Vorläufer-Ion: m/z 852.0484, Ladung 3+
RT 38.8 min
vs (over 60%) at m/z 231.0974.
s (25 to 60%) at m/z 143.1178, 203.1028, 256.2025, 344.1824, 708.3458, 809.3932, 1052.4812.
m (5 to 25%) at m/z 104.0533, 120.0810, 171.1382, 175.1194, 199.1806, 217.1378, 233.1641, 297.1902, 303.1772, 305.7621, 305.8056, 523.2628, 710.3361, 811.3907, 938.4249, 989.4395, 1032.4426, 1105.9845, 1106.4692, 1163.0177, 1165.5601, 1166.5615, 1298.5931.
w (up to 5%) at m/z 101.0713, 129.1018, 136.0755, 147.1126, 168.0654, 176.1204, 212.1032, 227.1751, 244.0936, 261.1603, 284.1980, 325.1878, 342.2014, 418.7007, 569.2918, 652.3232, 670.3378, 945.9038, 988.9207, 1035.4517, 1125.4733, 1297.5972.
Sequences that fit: no reliable match
Neutral mass: 2553.123 Da

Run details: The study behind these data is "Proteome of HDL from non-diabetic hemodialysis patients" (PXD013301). The sample was prepared from Homo sapiens. Recorded for this sample: material: HDL from plasma; clinical group: healthy control (potential kidney donor). Proteolytic enzyme: trypsin. What were the spectra measured on? Q Exactive.